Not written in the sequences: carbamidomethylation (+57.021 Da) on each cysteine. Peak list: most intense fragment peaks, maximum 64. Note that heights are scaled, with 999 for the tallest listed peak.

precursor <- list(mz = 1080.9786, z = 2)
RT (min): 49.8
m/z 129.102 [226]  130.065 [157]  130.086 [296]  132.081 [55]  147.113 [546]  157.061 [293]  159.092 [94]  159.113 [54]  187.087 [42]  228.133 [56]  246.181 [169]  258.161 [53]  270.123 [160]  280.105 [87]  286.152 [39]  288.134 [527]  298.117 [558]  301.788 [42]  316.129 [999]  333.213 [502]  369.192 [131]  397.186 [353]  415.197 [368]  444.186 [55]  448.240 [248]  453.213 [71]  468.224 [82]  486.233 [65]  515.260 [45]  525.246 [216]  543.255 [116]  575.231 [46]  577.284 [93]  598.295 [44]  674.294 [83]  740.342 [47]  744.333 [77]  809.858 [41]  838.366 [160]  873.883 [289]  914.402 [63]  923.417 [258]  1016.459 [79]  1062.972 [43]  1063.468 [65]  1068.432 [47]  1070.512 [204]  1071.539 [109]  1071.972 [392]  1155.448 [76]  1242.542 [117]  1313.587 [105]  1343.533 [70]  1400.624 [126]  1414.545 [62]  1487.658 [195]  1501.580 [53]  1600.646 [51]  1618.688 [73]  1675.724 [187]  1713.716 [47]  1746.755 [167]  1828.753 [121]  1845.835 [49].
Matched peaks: -
Assignment: unassigned

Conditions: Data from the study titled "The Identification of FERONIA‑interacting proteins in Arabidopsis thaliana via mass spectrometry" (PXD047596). Sample: Arabidopsis thaliana. The proteins had been digested by trypsin. The peptide ions were fragmented by HCD; the mass spectrometer was Q Exactive HF-X.